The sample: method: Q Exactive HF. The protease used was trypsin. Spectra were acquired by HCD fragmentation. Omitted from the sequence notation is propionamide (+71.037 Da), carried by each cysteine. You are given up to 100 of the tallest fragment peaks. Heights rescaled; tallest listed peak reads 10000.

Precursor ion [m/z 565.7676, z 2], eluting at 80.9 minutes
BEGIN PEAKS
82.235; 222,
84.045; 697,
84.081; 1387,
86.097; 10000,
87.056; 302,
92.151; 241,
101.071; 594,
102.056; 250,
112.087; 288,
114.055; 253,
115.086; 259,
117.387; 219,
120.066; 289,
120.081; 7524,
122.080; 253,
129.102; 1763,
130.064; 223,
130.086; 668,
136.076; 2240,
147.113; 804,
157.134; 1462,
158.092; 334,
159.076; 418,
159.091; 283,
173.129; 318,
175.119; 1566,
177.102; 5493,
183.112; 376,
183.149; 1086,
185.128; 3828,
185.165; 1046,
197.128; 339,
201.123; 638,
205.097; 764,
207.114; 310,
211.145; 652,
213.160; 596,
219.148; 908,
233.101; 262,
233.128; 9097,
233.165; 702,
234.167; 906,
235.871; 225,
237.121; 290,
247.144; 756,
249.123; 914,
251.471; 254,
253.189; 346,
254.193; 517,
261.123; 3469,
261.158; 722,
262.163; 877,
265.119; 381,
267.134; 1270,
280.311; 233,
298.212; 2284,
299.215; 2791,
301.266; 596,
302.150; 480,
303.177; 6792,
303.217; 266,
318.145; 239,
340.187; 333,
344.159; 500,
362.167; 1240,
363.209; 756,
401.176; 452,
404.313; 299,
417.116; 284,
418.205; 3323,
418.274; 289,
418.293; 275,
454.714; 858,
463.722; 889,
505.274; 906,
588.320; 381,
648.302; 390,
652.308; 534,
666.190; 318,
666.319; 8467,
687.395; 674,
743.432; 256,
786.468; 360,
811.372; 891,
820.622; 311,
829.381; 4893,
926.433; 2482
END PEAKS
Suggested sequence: GFPYTFN[Deamidated]GAR (99%)
Molecular formula: C53H71N13O15 | Precursor mass error: +1.2 ppm | Bonds covered: 6 of 9 | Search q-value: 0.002 | Measured neutral mass: 1129.521 Da | Order taken from the database: G1-F2, T5-F6, G8-A9
Assigned peaks: int. PY-CO (233.128), y6+ (666.319), immonium F (120.081), y3+ (303.177), a2+ (177.102), y7+ (829.381), int. PY (261.123), y4+ (418.205), y8+ (926.433), immonium Y (136.076), y1+ (175.119), int. TF (249.123), y7-H2O+ (811.372), y8++ (463.722), y8-H2O++ (454.714), b2+ (205.097), b3+ (302.150), y4-NH3+ (401.176), y6-H2O+ (648.302), int. YT (265.119), y1-NH3+ (158.092), int. YT-CO (237.121), immonium R-NH3 (112.087)